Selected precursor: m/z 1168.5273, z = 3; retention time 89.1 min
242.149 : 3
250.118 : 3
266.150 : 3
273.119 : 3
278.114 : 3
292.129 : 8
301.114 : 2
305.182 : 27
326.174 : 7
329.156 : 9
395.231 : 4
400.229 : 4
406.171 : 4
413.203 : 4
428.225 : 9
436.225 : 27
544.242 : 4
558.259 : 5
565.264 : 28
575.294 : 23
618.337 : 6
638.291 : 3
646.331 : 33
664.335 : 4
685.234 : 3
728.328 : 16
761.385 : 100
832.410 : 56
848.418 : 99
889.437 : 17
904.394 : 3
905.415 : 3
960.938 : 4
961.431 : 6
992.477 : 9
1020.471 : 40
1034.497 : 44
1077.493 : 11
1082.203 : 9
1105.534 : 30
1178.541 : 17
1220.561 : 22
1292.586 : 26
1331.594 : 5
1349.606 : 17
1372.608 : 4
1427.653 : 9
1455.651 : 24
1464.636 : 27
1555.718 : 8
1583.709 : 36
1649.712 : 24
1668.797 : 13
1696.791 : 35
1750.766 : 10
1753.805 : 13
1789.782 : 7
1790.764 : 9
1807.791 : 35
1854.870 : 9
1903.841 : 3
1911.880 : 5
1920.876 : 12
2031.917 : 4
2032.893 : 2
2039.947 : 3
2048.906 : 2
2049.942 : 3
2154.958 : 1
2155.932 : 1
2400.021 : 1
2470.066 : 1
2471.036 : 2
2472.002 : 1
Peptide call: DGRVFAWGMGTNYQLGTGQDEDAWSPVEMTGK
Probability: 99%
PTMs: none | Calculated monoisotopic mass: 3502.5558 Da | Precursor mass error: +1.2 ppm | Share of listed intensity explained: 95% | Bond coverage: 27 of 31 | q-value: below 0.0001 | Protein match: Regulator of chromosome condensation (Rcc1, Q8VE37) | Protein positions: 363-394 | Protein's organism: Mus musculus | Precursor neutral mass: 3502.560 Da
Fragment assignments: 761.385 y7+, 848.418 y8+, 832.410 b7+, 1034.497 y9+, 1020.471 b9+, 1583.709 b14+, 1807.791 y17+, 1696.791 b15+, 646.331 b6+, 1105.534 y10+, 565.264 y5+, 436.225 y4+, 1464.636 y13+, 305.182 y3+, 1292.586 b12+, 1455.651 b13+, 1649.712 y15+, 575.294 b5+, 1220.561 y11+, 1178.541 b11+, 1349.606 y12+, 889.437 b8+, 728.328 b13++, 1753.805 b16+, 1668.797 a15+, 1920.876 y18+, 1077.493 b10+, 1750.766 y16+, 1854.870 b17+, 1427.653 a13+, 992.477 a9+, 329.156 b3+, 1790.764 y17-NH3+, 428.225 b4+, 1555.718 a14+, 292.129 int. YQ, 1789.782 y17-H2O+, 618.337 a6+, 961.431 y18++ isotope, 558.259 int. PVEMT, 1331.594 y12-H2O+, 1911.880 b18+, 413.203 int. SPVE, 664.335 y6+, 406.171 int. NYQ, 400.229 a4+, 960.938 y18++, 904.394 y17++, 1903.841 y18-NH3+, 250.118 int. NY-CO, 273.119 int. GTN, 242.149 int. QL, 278.114 int. NY, 2039.947 b19+, 301.114 int. GQD, 2048.906 y19+, 2154.958 b20+, 2470.066 b23+

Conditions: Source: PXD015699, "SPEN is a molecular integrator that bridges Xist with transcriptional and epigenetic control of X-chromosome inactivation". The analysed material came from Mus musculus. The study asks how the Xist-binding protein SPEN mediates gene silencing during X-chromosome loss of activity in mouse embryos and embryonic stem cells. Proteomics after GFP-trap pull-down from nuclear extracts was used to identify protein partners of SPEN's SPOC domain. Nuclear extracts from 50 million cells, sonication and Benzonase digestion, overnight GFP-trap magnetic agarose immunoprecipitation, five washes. Sample details: material: nuclear extract; extract: GFP-trap immunoprecipitate. Digested with trypsin. Mass spectrometer Q Exactive HF-X, fragmentation HCD.